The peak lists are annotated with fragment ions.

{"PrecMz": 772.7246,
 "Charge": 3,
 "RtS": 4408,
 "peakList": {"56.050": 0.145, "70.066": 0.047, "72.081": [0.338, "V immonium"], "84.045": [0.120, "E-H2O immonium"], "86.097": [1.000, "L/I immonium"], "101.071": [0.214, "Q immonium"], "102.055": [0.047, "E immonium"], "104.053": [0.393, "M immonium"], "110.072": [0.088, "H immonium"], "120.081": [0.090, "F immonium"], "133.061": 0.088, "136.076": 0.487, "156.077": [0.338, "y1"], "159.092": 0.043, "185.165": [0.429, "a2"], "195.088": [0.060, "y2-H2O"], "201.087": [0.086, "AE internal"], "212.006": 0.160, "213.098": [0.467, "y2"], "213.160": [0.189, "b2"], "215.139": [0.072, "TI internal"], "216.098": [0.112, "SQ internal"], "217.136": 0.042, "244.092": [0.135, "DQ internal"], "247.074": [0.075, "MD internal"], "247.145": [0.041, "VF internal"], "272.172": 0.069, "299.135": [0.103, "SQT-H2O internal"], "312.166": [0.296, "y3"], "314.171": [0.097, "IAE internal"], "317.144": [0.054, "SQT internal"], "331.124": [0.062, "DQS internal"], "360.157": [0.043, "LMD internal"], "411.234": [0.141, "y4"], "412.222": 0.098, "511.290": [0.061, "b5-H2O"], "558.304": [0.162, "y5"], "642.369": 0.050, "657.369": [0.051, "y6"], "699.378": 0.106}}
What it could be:
#1 VISQTIAELMDQSDQVFVVGH | fairly high
Formula: C101H162N26O34S | Calculated mass: 2315.1467 Da | Explained intensity: 80% | Bonds covered: 7 of 20 | Protein: Cyclic-di-AMP phosphodiesterase (FTRO_0080370, A0A3F3H2Z5) | Position in protein: 336-356 | Neutral mass: 2315.152 Da | Order not fixed by the main ion series: V1-I2, S3-Q15

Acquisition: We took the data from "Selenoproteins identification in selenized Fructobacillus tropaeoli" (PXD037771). Species sampled: Fructobacillus tropaeoli. Sample details: strain: CRL 2034; material: cell-free extract; medium: MRSf; time: 24 h growth; extract: size-exclusion chromatography selenium peak fraction, trypsin digest. Digestion enzyme: trypsin. Tandem mass spectra were obtained on Q Exactive HF by means of HCD fragmentation.